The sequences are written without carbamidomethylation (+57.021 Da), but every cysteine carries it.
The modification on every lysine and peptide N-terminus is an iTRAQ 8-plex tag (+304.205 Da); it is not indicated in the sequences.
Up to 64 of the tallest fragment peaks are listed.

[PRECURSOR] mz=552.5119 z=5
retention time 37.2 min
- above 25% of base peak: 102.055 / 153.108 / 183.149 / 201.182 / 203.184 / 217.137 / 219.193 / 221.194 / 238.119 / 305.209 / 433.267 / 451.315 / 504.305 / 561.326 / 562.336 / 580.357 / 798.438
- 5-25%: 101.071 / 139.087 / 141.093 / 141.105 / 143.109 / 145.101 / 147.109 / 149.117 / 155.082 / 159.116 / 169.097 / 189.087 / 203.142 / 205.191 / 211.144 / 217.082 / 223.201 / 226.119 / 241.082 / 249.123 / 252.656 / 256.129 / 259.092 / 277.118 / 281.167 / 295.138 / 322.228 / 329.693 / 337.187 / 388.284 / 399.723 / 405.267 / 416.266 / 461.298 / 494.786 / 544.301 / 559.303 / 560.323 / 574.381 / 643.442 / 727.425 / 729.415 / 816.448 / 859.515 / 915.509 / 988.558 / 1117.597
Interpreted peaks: y1 (451.315), y2 (580.357), y3 (727.425), b1 (433.267), b2 (504.305), b3 (561.326), b5 (729.415), b6 (816.448), b7 (915.509), b3-NH3 (544.301), b6-H2O (798.438), internal AGP (226.119), internal PAS-H2O (238.119), internal PAS (256.129), internal PLK (643.442), internal PLKSE (859.515), internal PLKSEE (988.558), imm. Q (101.071), imm. E (102.055), tag ion (305.209)
Proposed sequence: QAGPASVPLKSEEEFEK - 99%
Molecular formula: C102[13C]21H200N29[15N]3O38
Calculated monoisotopic mass: 2757.5317 Da
Intensity explained: 47%
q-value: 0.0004
Order not shown by the fragments: P4-A5, P8-E14

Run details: organism=Capra hircus. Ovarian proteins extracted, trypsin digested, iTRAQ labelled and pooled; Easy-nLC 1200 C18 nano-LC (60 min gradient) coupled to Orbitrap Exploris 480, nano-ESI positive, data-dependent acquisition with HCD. Sample details: strain: Anhui white goat; material: ovary; itraq mix: prepubertal and pubertal ovaries. Cleaved with trypsin.